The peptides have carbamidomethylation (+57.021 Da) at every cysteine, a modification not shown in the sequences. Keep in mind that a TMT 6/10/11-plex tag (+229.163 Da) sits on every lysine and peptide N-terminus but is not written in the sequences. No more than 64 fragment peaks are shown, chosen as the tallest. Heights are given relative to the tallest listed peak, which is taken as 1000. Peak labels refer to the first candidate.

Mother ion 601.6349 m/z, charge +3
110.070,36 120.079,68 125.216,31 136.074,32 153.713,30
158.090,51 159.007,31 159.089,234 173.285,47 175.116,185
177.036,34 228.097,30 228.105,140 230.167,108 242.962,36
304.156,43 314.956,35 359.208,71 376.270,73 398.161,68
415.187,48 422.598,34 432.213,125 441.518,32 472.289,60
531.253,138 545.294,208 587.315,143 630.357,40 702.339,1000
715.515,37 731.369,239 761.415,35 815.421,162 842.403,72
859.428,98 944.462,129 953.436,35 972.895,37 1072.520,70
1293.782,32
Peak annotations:
158.090 → y1-NH3
159.089 → imm. W
175.116 → y1
230.167 → cleaved tag
304.156 → y2
359.208 → b1
415.187 → y3-NH3
432.213 → y3
472.289 → b2
545.294 → y4
587.315 → b3
702.339 → b4
731.369 → y5
815.421 → b5
842.403 → y6-NH3
859.428 → y6
944.462 → b6
1072.520 → b7
Best match: ELDDLEQWIQER
Conf.: confident, 99%
Lower-ranked matches: none
Mods: only the fixed ones
Calculated monoisotopic mass: 1801.9049 Da
Precursor error: -12.2 ppm
Cleavages seen: 11 of 11

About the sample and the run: Derived from Mus musculus. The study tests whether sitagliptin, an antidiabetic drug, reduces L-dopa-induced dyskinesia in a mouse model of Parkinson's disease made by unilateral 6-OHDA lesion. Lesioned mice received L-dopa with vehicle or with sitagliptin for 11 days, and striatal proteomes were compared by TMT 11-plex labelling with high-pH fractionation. Sample details: run type: fraction series; material: striatum; mixed conditions: vehicle + L-dopa and sitagliptin + L-dopa; fraction: fraction 05. Digest: trypsin. These are HCD spectra acquired on Orbitrap Exploris 240.